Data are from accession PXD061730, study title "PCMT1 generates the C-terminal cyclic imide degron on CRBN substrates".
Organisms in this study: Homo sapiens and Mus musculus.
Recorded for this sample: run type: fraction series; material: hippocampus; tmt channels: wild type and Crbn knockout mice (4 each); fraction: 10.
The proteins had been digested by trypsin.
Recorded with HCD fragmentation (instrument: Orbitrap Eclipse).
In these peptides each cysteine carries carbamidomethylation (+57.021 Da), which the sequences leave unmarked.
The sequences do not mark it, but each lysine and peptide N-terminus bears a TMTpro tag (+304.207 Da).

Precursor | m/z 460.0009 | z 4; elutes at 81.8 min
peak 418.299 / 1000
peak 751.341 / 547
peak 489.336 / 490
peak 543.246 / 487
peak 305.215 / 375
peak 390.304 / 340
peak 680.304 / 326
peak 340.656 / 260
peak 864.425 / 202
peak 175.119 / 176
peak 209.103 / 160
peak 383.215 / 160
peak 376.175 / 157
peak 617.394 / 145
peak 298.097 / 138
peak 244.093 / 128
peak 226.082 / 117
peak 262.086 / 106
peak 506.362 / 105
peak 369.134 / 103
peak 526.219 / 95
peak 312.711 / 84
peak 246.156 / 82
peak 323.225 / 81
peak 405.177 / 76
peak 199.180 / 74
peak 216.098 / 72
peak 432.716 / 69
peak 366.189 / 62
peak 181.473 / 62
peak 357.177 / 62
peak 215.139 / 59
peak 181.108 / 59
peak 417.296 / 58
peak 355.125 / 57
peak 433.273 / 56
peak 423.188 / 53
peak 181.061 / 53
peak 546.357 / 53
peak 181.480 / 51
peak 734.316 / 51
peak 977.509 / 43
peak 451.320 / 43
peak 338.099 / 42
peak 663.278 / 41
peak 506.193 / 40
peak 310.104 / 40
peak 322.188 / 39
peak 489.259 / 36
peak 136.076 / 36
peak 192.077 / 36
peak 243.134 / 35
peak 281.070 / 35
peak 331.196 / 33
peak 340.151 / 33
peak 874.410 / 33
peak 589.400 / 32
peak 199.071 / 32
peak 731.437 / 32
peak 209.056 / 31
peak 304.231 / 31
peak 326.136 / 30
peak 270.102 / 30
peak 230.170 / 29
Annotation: y1 +R at 175.119, y2 +A at 246.156, y3 +H at 383.215, y4 +C at 543.246, y5 +H at 680.304, y5++ at 340.656, y6 +A at 751.341, y6++ at 376.175, y7 +I at 864.425, y7++ at 432.716, y8 +L at 977.509, y8++ at 489.259, b1 +L at 418.299, b2 +A at 489.336, b3 +Q at 617.394, b4 +N at 731.437, y3-NH3 at 366.189, y4-NH3 at 526.219, y5-NH3 at 663.278, y6-NH3 at 734.316, a1 at 390.304, a3 at 589.400, int(AH-CO) at 181.108, int(AH) at 209.103, int(EL-CO) at 215.139, int(NE-CO) at 216.098, int(NE-H2O) at 226.082, int(EL) at 243.134, int(NE) at 244.093, int(HC-CO) at 270.102, int(HC) at 298.097, int(IAH) at 322.188, int(NEL) at 357.177, int(AHC) at 369.134, int(AHCH) at 506.193, whole tag at 305.215
Sequences that fit: {"LAQNELIAHCHAR": "99%"}
PTMs: only the fixed ones
Chemical formula: C72[13C]7H130N24[15N]2O22S
Monoisotopic mass: 1835.9749 Da
Precursor error: -0.2 ppm
Matched intensity: 81%
Cleavages seen: 12 of 12
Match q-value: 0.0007
From protein: Aldo-keto reductase family 1 member A1 (Akr1a1, Q9JII6)
Location: 191-203
Organism: Mus musculus
Neutral mass: 1835.974 Da
Residues the ladder does not order: none